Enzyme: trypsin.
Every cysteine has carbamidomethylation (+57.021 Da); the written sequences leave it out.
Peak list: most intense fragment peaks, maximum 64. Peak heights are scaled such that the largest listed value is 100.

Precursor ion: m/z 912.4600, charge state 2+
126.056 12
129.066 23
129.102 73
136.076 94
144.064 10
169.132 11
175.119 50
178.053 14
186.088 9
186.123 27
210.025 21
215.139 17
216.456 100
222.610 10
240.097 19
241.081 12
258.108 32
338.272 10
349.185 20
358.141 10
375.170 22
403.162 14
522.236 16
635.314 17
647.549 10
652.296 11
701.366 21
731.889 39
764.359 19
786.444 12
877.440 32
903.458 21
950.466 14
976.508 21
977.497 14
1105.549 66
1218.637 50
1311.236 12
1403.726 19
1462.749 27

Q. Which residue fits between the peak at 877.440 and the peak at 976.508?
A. The distance between the peaks is 99.068, which fits the residue mass of valine (V), 99.068.

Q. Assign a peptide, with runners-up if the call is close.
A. EQYGKIEVIEIMTDR 99%

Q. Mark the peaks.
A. 175.119 [y1]; 522.236 [y4]; 635.314 [y5]; 764.359 [y6]; 877.440 [y7]; 976.508 [y8]; 1105.549 [y9]; 1218.637 [y10]; 258.108 [b2]; 240.097 [b2-H2O]; 241.081 [b2-NH3]; 403.162 [b3-H2O]; 701.366 [b6-H2O]; 903.458 [precursor-H2O++]; 186.123 [internal GK]; 349.185 [internal YGK]; 136.076 [Y immonium]

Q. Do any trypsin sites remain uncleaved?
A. 1: after K5.

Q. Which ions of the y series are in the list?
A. y1, y4, y5, y6, y7, y8, y9 and y10.